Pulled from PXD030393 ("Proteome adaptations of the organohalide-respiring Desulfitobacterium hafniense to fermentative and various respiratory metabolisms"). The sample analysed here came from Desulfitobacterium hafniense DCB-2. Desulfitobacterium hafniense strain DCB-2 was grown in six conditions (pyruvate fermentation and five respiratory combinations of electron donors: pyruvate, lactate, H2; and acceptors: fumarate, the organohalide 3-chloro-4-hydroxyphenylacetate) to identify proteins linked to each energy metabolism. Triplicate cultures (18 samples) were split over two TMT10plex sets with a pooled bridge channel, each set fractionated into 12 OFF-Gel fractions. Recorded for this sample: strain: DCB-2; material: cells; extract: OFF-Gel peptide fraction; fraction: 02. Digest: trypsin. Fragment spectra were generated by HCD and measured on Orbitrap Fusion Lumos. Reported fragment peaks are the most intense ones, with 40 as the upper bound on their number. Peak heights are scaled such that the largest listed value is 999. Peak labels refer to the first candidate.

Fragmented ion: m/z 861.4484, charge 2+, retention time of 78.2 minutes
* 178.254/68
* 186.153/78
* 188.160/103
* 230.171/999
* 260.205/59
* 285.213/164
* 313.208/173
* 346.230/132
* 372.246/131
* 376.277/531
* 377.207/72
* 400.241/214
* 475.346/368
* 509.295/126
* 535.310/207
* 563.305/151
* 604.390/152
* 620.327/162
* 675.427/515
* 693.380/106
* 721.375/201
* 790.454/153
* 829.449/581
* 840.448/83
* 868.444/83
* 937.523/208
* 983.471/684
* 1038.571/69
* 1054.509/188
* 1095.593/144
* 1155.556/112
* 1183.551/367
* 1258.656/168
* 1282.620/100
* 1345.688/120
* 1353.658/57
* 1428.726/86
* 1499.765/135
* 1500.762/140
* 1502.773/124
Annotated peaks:
m/z 376.277: y1 +K(tmt)
m/z 475.346: y2 +V
m/z 604.390: y3 +E
m/z 675.427: y4 +A
m/z 790.454: y5 +D
m/z 937.523: y6 +F
m/z 1038.571: y7 +T
m/z 1095.593: y8 +G
m/z 1258.656: y9 +Y
m/z 1345.688: y10 +S
m/z 377.207: b1 +(tmt)-M(ox)
m/z 400.241: b2-CH4SO
m/z 563.305: b3-CH4SO
m/z 620.327: b4-CH4SO
m/z 721.375: b5-CH4SO
m/z 868.444: b6-CH4SO
m/z 983.471: b7-CH4SO
m/z 1054.509: b8-CH4SO
m/z 1183.551: b9-CH4SO
m/z 1282.620: b10-CH4SO
m/z 829.449: prec-CH4SO++
m/z 230.171: tag ion
Plausible peptides: {"(tmt)-M(ox)SYGTFDAEVK(tmt)": "99%"}
Bonds covered: 10 of 10 | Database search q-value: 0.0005 | From protein: Cytochrome bd ubiquinol oxidase subunit I (Dhaf_1310, B8G248) | Protein positions: 291-301 | Organism: Desulfitobacterium hafniense | Observed mass: 1720.882 Da